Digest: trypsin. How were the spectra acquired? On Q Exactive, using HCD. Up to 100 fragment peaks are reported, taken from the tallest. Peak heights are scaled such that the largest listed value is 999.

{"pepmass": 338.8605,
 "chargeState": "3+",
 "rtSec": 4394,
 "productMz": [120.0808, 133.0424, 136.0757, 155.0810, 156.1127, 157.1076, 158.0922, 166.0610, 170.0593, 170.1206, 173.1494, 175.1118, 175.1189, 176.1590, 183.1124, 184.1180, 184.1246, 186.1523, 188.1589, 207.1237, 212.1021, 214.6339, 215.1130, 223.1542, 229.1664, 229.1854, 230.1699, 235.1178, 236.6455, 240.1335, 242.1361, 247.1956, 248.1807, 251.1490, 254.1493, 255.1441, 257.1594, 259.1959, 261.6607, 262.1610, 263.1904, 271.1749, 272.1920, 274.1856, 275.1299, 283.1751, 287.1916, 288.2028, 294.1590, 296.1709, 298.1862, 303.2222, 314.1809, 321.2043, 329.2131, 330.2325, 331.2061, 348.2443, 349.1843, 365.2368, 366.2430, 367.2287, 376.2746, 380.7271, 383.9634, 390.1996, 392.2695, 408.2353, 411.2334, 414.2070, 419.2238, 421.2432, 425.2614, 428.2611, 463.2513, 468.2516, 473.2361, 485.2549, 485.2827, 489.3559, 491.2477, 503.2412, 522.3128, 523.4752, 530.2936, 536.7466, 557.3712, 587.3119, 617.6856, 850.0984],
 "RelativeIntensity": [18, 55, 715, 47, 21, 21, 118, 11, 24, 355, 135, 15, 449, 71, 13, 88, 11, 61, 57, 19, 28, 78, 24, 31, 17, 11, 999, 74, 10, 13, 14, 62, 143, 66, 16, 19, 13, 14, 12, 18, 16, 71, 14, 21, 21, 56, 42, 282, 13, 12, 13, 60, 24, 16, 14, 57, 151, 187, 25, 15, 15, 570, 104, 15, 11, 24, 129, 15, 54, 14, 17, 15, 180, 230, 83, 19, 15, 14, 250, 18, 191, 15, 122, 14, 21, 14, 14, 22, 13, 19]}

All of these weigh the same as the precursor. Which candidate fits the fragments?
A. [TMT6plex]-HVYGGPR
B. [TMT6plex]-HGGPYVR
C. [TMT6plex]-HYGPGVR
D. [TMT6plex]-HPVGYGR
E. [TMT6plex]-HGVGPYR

Select C ([TMT6plex]-HYGPGVR). Matches (b and y ions) = 3 for A, 5 for B, 11 for C, 3 for D and 5 for E.

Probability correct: 99%
Peak identities: immonium Y (136.0757); y1-18 (157.1076); y1-17 (158.0922); y1 (175.1189); b1^2 (184.1180); int GPG (212.1021); y4^2 (214.6339); whole tag (230.1699); int PGV (254.1493); y2-17 (257.1594); y2 (274.1856); b3^2 (294.1590); y3-17 (314.1809); y3 (331.2061); b1 (367.2287); y4-17 (411.2334); y4 (428.2611); y5-17 (468.2516); y5 (485.2827); b2 (530.2936); b3 (587.3119)